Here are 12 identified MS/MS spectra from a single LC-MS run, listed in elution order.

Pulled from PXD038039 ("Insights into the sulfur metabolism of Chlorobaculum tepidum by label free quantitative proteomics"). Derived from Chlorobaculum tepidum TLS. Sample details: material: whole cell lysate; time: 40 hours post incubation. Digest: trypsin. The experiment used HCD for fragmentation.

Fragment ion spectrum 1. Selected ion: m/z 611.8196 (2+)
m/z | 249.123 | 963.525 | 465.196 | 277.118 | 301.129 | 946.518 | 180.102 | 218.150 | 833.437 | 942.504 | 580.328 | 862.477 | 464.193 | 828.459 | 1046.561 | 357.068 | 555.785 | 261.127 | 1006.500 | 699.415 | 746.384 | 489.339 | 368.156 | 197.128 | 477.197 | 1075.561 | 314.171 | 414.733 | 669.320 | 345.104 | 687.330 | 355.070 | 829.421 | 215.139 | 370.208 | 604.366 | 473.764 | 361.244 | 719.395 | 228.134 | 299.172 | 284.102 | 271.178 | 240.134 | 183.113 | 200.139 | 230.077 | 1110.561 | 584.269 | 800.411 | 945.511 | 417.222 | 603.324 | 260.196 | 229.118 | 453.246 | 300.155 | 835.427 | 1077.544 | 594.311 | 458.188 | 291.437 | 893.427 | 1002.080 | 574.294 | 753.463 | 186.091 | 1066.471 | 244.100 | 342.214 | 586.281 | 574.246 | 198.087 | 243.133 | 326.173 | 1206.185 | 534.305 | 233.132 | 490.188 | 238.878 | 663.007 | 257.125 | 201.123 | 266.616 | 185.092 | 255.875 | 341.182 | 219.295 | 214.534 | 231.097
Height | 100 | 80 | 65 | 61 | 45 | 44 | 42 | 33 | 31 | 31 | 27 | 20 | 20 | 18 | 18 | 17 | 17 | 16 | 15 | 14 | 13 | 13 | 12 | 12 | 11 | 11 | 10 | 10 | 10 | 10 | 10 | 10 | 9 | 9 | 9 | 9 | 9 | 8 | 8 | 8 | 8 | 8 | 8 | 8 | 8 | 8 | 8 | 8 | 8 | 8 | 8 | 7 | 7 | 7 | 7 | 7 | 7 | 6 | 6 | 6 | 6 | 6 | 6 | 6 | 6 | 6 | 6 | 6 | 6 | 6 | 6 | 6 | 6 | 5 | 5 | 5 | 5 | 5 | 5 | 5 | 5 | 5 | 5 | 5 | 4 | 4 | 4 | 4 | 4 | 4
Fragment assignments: y2 +IK (260.196), y3 +T (361.244), y4 +K (489.339), y5 +D (604.366), y6 +D (719.395), y7 +N (833.437), y7^2 (417.222), y8 +L (946.518), y8^2 (473.764), y9 +E (1075.561), b2 +FE (277.118), a2 (249.123), NDD internal (345.104), LNDD internal (458.188)
ID: FELNDDKTIK
Match probability: 99%
Other candidates: none found

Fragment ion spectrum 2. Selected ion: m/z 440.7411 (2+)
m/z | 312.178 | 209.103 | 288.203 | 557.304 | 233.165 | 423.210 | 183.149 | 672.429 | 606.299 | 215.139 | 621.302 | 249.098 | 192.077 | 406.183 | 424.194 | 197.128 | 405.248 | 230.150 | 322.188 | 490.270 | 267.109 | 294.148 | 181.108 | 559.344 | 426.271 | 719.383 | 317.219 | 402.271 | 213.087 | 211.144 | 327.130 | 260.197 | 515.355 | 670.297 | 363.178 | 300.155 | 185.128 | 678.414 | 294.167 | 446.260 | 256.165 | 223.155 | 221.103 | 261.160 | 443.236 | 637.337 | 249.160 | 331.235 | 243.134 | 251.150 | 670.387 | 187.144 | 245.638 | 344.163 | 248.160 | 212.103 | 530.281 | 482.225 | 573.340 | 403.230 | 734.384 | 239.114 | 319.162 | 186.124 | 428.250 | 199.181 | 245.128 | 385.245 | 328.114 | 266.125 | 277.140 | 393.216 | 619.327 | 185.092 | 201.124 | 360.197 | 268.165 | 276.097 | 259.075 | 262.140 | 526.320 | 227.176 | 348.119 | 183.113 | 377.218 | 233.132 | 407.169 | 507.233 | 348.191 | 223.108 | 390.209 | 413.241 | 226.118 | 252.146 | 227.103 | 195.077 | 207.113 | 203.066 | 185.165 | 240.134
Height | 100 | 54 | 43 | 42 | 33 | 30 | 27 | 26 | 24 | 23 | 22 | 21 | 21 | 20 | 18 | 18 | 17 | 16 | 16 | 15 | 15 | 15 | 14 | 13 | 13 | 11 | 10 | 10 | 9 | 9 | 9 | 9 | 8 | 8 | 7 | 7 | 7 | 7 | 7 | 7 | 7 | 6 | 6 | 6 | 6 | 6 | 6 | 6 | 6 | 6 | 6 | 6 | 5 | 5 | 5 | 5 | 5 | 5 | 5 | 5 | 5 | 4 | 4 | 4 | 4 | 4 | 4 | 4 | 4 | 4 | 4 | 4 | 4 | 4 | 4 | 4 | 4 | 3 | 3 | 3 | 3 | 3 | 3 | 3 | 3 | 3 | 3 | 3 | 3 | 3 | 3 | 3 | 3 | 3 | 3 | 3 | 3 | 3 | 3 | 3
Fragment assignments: y2 +LK (260.197), y3 +A (331.235), y4 +A (402.271), y5 +I (515.355), y6 +Y (678.414), b2 +DS (203.066), y4-NH3 (385.245), b3-H2O (348.119)
ID: DSYIAALK
Match probability: 90%
Other candidates: none found
Probably co-isolated: AHILEGLK, 2+, precursor 440.77. Ions: b2 (209.103), y3 (317.219), b3 (322.188), y4 (446.260), y5 (559.344), y6 (672.429)

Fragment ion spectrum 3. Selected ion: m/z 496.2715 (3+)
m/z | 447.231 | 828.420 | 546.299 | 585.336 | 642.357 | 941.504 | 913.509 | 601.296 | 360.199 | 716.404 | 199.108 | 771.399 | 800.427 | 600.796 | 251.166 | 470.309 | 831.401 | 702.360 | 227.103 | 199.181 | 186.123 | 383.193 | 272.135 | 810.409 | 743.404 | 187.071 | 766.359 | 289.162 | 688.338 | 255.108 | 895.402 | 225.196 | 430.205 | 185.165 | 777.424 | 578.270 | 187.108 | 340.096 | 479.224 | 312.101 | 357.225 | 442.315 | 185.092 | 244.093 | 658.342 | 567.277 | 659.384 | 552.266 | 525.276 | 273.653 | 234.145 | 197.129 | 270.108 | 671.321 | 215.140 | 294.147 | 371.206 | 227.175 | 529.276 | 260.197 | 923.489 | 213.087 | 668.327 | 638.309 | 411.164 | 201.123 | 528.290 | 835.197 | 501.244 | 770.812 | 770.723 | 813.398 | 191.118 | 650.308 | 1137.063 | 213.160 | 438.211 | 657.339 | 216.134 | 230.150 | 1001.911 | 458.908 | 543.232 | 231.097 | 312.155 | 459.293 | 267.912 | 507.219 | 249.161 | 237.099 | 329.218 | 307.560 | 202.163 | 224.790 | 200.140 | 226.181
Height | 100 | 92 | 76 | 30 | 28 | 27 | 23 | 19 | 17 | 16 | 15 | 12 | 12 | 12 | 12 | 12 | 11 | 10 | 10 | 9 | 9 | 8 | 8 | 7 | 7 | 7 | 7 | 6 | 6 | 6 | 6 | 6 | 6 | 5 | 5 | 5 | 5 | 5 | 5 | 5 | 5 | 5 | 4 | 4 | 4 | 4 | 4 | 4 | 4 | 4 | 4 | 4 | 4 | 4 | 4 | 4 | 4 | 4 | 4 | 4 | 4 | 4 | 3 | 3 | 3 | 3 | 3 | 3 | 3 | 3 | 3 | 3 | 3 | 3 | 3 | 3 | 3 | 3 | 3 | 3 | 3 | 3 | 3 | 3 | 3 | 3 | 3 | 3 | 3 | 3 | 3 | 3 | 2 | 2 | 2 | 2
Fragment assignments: y2 +NR (289.162), y3 +A (360.199), y4 +S (447.231), y5 +V (546.299), y5^2 (273.653), y6 +L (659.384), y7 +G (716.404), b3 +RSI (357.225), b4 +I (470.309), b5 +D (585.336), b6 +G (642.357), b7 +E (771.399), b8 +G (828.420), b9 +L (941.504), y2-NH3 (272.135), y4-NH3 (430.205), y5-H2O (528.290), y5-NH3 (529.276), y13-NH3^2 (657.339), b8-H2O (810.409), b9-H2O (923.489), a4 (442.315), a7 (743.404), a8 (800.427), a9 (913.509), LV-CO internal (185.165), GE internal (187.071), VS internal (187.108), II-CO internal (199.181), SI internal (201.123), LV internal (213.160), II internal (227.175), GEG internal (244.093)
ID: RSIIDGEGLVSANR
Match probability: 99%
Other candidates: none found

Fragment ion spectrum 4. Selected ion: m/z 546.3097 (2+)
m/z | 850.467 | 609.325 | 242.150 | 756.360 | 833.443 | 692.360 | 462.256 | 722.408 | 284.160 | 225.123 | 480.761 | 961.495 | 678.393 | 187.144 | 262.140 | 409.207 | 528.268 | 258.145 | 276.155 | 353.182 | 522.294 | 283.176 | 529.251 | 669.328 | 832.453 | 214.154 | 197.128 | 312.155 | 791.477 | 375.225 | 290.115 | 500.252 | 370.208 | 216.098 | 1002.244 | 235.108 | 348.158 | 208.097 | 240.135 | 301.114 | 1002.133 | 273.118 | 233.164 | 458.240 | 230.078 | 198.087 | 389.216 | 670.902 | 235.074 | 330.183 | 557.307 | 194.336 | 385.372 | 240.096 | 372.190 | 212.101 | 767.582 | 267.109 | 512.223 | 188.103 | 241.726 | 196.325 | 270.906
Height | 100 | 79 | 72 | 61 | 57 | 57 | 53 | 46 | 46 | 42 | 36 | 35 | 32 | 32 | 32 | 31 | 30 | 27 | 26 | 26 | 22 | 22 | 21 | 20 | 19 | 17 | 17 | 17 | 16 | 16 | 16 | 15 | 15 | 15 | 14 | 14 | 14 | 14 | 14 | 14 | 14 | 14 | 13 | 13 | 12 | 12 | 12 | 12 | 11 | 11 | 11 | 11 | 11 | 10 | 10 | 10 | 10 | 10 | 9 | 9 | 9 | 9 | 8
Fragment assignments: y2 +EK (276.155), y3 +V (375.225), y4 +S (462.256), y5 +F (609.325), y6 +I (722.408), y7 +Q (850.467), b2 +LQ (242.150), b3 +Q (370.208), y2-H2O (258.145), y7-H2O (832.453), y7-NH3 (833.443), y8-NH3 (961.495), y8-H2O^2 (480.761), b2-NH3 (225.123), b3-NH3 (353.182), a2 (214.154), FS internal (235.108), QIF internal (389.216)
ID: LQQIFSVEK
Match probability: 99%
Other candidates: none found

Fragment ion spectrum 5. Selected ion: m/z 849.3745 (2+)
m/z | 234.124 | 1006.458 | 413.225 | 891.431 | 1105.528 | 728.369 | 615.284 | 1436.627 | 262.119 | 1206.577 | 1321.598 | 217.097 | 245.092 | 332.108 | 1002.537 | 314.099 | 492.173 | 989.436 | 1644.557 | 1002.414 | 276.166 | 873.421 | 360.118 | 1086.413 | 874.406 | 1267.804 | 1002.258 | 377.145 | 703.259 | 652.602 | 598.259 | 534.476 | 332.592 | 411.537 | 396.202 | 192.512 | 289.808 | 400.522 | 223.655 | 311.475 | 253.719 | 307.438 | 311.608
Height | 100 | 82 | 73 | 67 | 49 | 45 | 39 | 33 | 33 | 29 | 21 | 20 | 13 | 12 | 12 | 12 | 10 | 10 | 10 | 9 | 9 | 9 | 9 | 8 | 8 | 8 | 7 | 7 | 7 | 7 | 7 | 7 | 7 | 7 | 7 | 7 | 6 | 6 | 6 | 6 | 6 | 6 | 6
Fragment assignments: y2 +TR (276.166), y3 +H (413.225), y5 +SD (615.284), y6 +L (728.369), y7 +Y (891.431), y8 +D (1006.458), y9 +V (1105.528), y10 +T (1206.577), y11 +D (1321.598), y12 +D (1436.627), b2 +NF (262.119), b3 +D (377.145), b4 +D (492.173), y3-NH3 (396.202), y5-NH3 (598.259), y7-H2O (873.421), y7-NH3 (874.406), y8-NH3 (989.436), b2-NH3 (245.092), b3-NH3 (360.118), a2 (234.124), DDT-H2O internal (314.099), DDT internal (332.108)
ID: NFDDTVDYLSDHTR
Match probability: 99%
Other candidates: none found

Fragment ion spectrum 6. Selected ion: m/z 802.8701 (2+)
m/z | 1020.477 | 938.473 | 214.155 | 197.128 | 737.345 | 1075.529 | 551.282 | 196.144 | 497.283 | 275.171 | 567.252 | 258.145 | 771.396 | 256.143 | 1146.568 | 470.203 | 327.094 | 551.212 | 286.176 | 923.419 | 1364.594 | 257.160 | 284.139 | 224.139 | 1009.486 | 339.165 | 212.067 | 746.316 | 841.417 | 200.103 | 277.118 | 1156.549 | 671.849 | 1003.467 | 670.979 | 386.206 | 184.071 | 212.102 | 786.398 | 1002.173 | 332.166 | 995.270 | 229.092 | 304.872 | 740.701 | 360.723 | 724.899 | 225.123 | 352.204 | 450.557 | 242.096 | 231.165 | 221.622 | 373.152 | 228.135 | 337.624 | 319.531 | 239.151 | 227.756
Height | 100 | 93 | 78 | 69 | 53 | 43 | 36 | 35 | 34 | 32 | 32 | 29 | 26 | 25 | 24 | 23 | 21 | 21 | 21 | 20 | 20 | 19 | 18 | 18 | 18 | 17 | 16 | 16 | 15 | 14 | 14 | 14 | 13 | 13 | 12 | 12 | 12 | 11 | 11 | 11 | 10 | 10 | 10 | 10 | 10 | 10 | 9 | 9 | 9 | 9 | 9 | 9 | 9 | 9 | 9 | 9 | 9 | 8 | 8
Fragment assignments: y2 +QK (275.171), y4 +FE (551.282), y6 +GE (737.345), y7 +W (923.419), y8 +P (1020.477), y2-H2O (257.160), y2-NH3 (258.145), y3-H2O (386.206), b2-H2O (224.139), b2-NH3 (225.123), b3-NH3 (339.165), b5-H2O (567.252), a2 (214.155), WGE internal (373.152), PWGE internal (470.203), PWGEFE internal (746.316)
ID: QINNDPWGEFEQK
Match probability: 90%
Other candidates: none found

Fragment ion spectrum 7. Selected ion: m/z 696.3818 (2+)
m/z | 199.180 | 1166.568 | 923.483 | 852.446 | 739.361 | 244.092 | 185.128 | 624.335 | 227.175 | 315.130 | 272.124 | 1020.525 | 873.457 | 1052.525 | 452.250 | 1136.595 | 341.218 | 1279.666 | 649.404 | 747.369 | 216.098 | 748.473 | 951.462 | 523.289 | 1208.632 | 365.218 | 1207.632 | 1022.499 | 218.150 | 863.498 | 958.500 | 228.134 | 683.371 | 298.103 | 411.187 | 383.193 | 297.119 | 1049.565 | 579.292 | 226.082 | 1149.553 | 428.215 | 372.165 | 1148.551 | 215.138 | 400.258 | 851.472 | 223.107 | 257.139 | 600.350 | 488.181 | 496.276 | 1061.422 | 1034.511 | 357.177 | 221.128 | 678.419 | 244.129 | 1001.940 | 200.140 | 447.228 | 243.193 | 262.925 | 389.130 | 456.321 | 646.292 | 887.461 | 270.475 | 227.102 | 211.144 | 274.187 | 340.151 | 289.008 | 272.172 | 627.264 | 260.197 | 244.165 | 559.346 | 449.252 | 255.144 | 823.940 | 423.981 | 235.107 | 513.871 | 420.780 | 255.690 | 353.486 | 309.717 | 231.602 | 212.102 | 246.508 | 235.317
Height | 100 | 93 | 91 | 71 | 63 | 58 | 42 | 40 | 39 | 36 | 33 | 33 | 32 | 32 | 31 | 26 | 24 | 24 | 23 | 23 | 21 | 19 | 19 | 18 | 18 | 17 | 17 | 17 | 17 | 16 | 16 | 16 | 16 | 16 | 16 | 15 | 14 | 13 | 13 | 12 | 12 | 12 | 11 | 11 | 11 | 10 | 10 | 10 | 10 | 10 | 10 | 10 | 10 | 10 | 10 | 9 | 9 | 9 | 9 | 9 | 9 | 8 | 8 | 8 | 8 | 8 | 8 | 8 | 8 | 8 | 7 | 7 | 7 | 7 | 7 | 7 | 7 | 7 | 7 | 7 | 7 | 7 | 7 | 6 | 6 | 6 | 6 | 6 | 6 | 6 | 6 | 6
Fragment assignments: y2 +VR (274.187), y5 +YVL (649.404), y6 +V (748.473), y7 +D (863.498), y9 +GE (1049.565), y10 +S (1136.595), y11 +A (1207.632), b2 +LA (185.128), y11 isotope (1208.632)
ID: LAASGEDVYVLVR
Match probability: 90%
Other candidates: none found
Probably co-isolated: LLNEALDTASFAK, 2+, precursor 696.87. Ions: y2 (218.150), b2 (227.175), b3 (341.218), y3 (365.218), y4 (452.250), y5 (523.289), y6 (624.335), y7 (739.361), y8 (852.446), y9 (923.483), y10 (1052.525), y11 (1166.568)

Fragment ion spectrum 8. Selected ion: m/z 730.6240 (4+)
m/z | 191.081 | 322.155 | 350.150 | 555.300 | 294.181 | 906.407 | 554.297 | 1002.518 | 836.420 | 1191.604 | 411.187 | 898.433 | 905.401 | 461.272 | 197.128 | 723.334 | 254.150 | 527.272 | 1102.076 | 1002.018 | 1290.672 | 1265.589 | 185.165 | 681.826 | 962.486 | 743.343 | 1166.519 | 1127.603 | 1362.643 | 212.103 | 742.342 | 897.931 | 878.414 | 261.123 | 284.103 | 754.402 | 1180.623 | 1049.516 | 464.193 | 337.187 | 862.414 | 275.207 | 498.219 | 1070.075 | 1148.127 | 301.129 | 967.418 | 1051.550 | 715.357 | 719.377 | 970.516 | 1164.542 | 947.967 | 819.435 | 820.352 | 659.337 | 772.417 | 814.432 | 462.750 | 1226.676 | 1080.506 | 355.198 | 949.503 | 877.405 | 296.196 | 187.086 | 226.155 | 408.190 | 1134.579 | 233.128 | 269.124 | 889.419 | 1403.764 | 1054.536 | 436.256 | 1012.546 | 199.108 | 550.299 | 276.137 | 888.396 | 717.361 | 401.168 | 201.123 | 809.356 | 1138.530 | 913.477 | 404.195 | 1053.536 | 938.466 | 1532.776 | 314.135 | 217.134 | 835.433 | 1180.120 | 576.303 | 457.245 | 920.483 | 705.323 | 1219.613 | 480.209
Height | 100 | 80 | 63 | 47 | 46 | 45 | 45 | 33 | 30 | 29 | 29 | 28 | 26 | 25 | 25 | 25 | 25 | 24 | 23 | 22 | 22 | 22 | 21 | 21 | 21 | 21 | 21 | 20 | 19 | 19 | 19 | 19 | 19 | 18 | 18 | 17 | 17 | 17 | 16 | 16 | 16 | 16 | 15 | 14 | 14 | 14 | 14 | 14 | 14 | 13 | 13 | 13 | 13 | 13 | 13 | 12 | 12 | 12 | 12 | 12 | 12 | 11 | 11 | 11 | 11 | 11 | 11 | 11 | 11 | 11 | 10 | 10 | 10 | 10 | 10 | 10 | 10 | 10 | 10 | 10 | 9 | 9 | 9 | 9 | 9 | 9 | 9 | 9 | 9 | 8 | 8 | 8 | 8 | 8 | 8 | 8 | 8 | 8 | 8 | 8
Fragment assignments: y2 +KK (275.207), y4 +GE (461.272), y5 +D (576.303), y6 +M[Oxidation] (723.334), y7 +I (836.420), y8 +L (949.503), y10 +NA (1134.579), y11 +G (1191.604), y12 +V (1290.672), y13 +L (1403.764), y15^2 +HE (835.433), y17^2 +GL (920.483), y18^2 +Y (1002.018), y19^2 +V (1051.550), y20^2 +T (1102.076), y22^2 +GV (1180.120), y23^3 +P (819.435), b2 +YW (350.150), b3 +N (464.193), b9 (1080.506), y6-CH4SO (659.337), y6-H2O (705.323), y7-CH4SO (772.417), y11-CH4SO (1127.603), y12-CH4SO (1226.676), y20-CH4SO^2 (1070.075), y22-CH4SO^2 (1148.127), a2 (322.155), PGV internal (254.150), NPG internal (269.124), PGVT internal (355.198), y18^2 isotope (1002.518), y22^2 isotope (1180.623)
ID: YWNPGVTVYGLHELVGNALIM[Oxidation]DGEKK
Match probability: 99%
Other candidates: none found

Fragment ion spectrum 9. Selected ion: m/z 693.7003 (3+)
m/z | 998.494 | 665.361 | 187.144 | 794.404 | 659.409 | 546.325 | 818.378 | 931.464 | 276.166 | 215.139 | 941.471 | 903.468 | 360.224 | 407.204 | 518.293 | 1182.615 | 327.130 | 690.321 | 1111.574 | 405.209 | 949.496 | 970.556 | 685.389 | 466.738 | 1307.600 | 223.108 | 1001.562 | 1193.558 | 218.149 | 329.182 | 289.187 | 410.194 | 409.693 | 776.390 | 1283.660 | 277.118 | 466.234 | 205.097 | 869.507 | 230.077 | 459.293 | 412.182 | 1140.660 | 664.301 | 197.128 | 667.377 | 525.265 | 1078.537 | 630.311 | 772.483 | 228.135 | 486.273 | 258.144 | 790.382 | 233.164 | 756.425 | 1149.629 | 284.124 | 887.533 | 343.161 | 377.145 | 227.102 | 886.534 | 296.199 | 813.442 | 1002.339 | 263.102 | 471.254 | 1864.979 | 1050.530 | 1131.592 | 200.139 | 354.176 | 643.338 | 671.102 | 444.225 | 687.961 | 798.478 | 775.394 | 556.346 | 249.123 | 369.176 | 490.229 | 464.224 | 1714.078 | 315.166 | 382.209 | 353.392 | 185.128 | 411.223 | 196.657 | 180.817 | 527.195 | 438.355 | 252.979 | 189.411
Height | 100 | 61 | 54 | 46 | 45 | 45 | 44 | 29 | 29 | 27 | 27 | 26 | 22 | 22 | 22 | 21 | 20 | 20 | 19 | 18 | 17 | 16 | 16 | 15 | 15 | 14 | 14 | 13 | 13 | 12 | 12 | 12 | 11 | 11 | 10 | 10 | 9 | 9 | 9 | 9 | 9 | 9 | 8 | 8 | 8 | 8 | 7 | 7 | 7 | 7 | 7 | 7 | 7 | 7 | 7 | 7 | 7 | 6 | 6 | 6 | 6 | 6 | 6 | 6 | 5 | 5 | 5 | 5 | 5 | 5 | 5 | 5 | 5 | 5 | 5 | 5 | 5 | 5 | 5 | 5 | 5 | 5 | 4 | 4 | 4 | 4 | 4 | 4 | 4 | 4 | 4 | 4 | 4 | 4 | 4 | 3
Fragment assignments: y2 +AK (218.149), y3 +A (289.187), y4 +A (360.224), y5 +V (459.293), y6 +S (546.325), y7 +I (659.409), y9 +NL (886.534), y10 +D (1001.562), b3 +SYR (407.204), b6 +PGE (690.321), b7 +Q (818.378), b7^2 (409.693), b8 +L (931.464), b8^2 (466.234), b9 +F (1078.537), b10 +D (1193.558), b11 +N (1307.600), y2-H2O (200.139), y9-NH3 (869.507), a2 (223.108), a7 (790.382), a8 (903.468), a9 (1050.530), SVA internal (258.144), PGE internal (284.124), SVAA internal (329.182), DNL internal (343.161), FDN internal (377.145), PGEQ internal (412.182), LFDN internal (490.229), PGEQL internal (525.265), b7^2 isotope (410.194), y9 isotope (887.533)
ID: SYRPGEQLFDNLISVAAAK
Match probability: 99%
Other candidates: none found
Probably co-isolated: TLIDKNITALGFEFIETR, 3+, precursor 694.38. Ions: b2 (215.139), y2 (276.166), y3 (405.209), y4 (518.293), y5 (665.361), b6 (685.389), y6 (794.404), y7 (941.471), b9 (970.556), y8 (998.494), y9 (1111.574), b11 (1140.660), y10 (1182.615), y11 (1283.660)

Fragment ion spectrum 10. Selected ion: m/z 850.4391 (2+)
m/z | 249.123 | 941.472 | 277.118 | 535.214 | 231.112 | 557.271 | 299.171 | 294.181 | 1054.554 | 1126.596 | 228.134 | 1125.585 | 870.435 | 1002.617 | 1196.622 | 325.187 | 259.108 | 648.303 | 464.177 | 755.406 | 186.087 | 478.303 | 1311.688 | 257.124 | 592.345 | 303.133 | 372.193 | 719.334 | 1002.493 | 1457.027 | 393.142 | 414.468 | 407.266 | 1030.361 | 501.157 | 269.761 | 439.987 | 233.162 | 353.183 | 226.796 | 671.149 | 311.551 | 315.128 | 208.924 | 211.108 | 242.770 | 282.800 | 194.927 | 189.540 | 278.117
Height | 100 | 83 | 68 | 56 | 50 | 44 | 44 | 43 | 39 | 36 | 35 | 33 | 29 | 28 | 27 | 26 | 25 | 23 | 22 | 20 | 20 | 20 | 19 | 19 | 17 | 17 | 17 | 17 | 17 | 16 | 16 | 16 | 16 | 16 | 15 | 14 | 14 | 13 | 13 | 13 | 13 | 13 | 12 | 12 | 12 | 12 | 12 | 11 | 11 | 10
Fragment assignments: y2 +FK (294.181), y3 +L (407.266), y4 +A (478.303), y5 +N (592.345), y6 +Y (755.406), y7 +D (870.435), y8 +A (941.472), y9 +I (1054.554), y10 +A (1125.585), y11 +A (1196.622), b2 +EF (277.118), b2-H2O (259.108), b3-H2O (372.193), b5-H2O (557.271), a2 (249.123), NA internal (186.087), LN internal (228.134), NAA internal (257.124), LNA internal (299.171), DYN internal (393.142), ADYN internal (464.177), y10 isotope (1126.596)
ID: EFLNAAIADYNALFK
Match probability: 99%
Other candidates: none found

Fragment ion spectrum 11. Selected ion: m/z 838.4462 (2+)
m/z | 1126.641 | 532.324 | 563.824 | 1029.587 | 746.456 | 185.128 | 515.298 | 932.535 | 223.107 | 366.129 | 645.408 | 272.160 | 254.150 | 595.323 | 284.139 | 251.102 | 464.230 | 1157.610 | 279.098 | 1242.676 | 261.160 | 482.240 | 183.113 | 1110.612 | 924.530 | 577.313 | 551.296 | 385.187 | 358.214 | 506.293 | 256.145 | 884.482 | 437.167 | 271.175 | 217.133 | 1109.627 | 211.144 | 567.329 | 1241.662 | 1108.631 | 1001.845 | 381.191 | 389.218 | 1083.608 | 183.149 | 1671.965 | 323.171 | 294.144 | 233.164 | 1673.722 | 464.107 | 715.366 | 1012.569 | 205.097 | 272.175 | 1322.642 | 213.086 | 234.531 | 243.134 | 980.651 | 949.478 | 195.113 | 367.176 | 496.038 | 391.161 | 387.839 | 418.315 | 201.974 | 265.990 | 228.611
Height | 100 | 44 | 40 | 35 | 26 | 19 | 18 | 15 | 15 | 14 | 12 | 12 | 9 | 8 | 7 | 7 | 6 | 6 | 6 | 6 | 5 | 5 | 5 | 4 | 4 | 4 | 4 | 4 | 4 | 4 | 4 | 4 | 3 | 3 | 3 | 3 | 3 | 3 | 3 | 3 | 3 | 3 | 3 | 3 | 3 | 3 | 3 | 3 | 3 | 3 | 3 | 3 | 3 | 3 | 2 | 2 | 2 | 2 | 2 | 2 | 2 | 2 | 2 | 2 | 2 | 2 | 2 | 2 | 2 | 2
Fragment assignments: y4 (532.324), y5 +I (645.408), y6 +T (746.456), y7 +W (932.535), y8 +P (1029.587), y8^2 (515.298), y9 +P (1126.641), y9^2 (563.824), y10 +D (1241.662), b2 +LA (185.128), b3 +S (272.160), y2-NH3 (271.175), y8-NH3 (1012.569), y8-H2O^2 (506.293), y9-H2O (1108.631), b3-H2O (254.150), IP-CO internal (183.149), PP internal (195.113), IP internal (211.144), DP internal (213.086), SY-CO internal (223.107), FL-CO internal (233.164), SY internal (251.102), PW-CO internal (256.145), FL internal (261.160), YD internal (279.098), PW internal (284.139), IPF internal (358.214), SYD internal (366.129), PWT-H2O internal (367.176), PPW internal (381.191), PWT internal (385.187), ASYD internal (437.167), PPWT internal (482.240), PPWTI internal (595.323), y9-H2O isotope (1109.627)
ID: LASYDPPWTIPFLR
Match probability: 99%
Other candidates: none found

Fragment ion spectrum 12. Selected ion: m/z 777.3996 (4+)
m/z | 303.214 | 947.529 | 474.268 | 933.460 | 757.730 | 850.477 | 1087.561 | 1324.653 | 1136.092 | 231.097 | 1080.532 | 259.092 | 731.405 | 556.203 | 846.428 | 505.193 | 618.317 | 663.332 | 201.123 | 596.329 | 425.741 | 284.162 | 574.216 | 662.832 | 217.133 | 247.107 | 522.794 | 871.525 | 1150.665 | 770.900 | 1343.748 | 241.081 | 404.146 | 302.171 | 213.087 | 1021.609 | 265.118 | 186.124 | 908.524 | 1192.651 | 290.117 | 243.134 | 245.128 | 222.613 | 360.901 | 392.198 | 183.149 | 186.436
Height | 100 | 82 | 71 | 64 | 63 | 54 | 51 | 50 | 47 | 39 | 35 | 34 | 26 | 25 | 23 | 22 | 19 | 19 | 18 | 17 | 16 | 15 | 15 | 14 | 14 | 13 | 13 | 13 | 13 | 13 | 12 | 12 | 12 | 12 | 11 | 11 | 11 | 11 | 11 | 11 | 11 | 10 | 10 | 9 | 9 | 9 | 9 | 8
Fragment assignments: y2 +KR (303.214), y5 +EAD (618.317), y6 +L (731.405), y7 +D (846.428), y9 +FS (1080.532), y11 +PF (1324.653), y11^2 (662.832), y20^2 (1136.092), y20^3 (757.730), b2 +EE (259.092), b8 (933.460), b19^2 (1087.561), b2-H2O (241.081), b3-H2O (404.146), b4-H2O (505.193), a2 (231.097), SL internal (201.123), DP internal (213.087), PF-CO internal (217.133), LE internal (243.134), PF internal (245.128), YT-H2O internal (247.107), YT internal (265.118), TSL-H2O internal (284.162), TSL internal (302.171), PFF internal (392.198), y11^2 isotope (663.332)
ID: EEYTSLLPPSLRPALDPFFSDLEADKR
Match probability: 90%
Other candidates: none found